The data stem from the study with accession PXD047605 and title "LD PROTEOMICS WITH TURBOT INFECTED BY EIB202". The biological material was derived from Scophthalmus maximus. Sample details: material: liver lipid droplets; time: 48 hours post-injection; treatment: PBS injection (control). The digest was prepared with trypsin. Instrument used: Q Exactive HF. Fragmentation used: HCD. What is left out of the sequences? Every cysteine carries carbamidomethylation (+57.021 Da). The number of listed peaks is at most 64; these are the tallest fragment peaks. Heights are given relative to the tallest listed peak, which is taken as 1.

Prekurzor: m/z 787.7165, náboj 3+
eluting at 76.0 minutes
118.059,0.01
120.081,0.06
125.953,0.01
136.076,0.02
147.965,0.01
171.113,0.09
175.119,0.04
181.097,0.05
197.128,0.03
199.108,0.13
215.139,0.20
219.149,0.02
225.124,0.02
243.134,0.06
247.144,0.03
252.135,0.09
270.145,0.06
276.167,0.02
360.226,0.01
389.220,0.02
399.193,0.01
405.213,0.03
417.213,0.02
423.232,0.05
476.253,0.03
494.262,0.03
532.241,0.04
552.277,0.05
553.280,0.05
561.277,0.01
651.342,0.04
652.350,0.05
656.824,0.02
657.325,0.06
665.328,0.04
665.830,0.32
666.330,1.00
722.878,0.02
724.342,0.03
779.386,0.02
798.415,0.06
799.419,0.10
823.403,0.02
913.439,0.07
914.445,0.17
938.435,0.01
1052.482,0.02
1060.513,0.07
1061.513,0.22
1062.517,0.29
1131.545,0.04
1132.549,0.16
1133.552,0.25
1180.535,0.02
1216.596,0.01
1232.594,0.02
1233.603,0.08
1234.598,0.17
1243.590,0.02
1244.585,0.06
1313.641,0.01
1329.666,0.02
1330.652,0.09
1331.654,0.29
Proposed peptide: VFLALANSM(+15.99)AFQNDVYEWAR
How sure: good
Runners-up: none
PTMs: oxidation on M9 | Error: +0.7 ppm | Share of listed intensity explained: 7% | Bond coverage: 10 of 19 | Residues the ladder does not order: A4-F11, E17-A19
Labelled peaks: 175.12 [y1 +R], 561.28 [y4 +EWA], 724.34 [y5 +Y], 823.40 [y6 +V], 938.44 [y7 +D], 1052.48 [y8 +N], 1180.54 [y9 +Q], 1131.55 [y19++], 247.14 [b2 +VF], 360.23 [b3 +L], 219.15 [a2], 120.08 [F immonium], 136.08 [Y immonium]
Further peaks fit a co-eluting peptide: ELPTAFDFVEFTR, 2+, precursor 786.39. Ions: 243.13 [b2], 276.17 [y2], 423.23 [y3], 552.28 [y4], 651.34 [y5], 798.42 [y6], 913.44 [y7], 1060.51 [y8], 1232.59 [y10]